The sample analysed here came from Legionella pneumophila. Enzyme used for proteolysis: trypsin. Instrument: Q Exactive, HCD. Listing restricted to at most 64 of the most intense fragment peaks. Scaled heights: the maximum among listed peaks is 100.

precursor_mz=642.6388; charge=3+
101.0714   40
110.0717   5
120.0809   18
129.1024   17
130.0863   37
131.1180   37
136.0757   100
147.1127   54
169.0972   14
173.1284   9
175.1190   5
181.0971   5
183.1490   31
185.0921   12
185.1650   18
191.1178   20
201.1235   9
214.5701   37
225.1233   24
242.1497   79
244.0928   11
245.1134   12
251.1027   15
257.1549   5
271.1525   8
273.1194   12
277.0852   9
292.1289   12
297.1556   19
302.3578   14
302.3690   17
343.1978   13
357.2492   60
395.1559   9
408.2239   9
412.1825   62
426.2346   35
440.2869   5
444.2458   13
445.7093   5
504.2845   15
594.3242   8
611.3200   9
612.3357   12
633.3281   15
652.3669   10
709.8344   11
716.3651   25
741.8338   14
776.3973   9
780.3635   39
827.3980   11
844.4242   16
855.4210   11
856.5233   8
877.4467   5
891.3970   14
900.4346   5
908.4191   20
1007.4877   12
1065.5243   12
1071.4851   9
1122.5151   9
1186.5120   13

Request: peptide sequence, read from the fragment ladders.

The 3+ precursor at m/z 642.6388 corresponds to a neutral mass of 1924.895 Da.

y ladder from the C-terminus, baseline water + proton = 19.018:
y1 147.1127: +128.0949 = K
y3 357.2492: +210.1365 = a gap, perhaps L/I + P
y4 504.2845: +147.0353 = M(+15.99)
y5 633.3281: +129.0436 = E
y6 780.3635: +147.0354 = M(+15.99)
y7 908.4191: +128.0556 = Q
y8 1071.4851: +163.0660 = Y
y9 1186.5120: +115.0269 = D
Final y -> MH+: 739.39 = a stretch that the mass alone does not identify

b fragments, read from the N-terminus, starting with one proton (1.007):
b2 242.1497: +241.1424 = a gap, perhaps L/I + Q
b3 343.1978: +101.0481 = T
b4 444.2458: +101.0480 = T
b6 612.3357: +168.0899 = a gap, perhaps A + P
b8 855.4210: +243.0853 = a gap, perhaps D + Q, or E + N, or G + W

Across the two ladders, b 612.3357 to the complement of y 1186.5120: 128.06 = Q

That gives [241.1424 Da]TT[168.0899 Da]QDYQM[Oxidation]EM[Oxidation][210.1365 Da]K; these steps do not settle the rest.

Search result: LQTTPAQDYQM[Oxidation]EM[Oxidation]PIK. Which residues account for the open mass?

LQ weighs 241.143, for the gap of 241.1424.
PA weighs 168.090, for the gap of 168.0899.
PI weighs 210.137, for the gap of 210.1365.
Its calculated mass is 1924.891 Da, and the precursor gives 1924.895.

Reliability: 0.99
Annotation:
101.0714,imm. Q
129.1024,y1-H2O
130.0863,y1-NH3
136.0757,imm. Y
147.1127,y1
169.0972,internal-PA
225.1233,b2-NH3
242.1497,b2
244.0928,internal-QD
277.0852,internal-M[Oxidation]E
292.1289,internal-YQ
297.1556,internal-PAQ
343.1978,b3
357.2492,y3
412.1825,internal-PAQD
426.2346,b4-H2O
440.2869,y4-CH4SO
444.2458,b4
445.7093,y7-H2O²⁺
504.2845,y4
594.3242,b6-H2O
612.3357,b6
633.3281,y5
709.8344,y12-CH4SO²⁺
716.3651,y6-CH4SO
741.8338,y12²⁺
780.3635,y6
844.4242,y7-CH4SO
855.4210,b8
891.3970,y7-NH3
908.4191,y7
1007.4877,y8-CH4SO
1071.4851,y8
1122.5151,y9-CH4SO
1186.5120,y9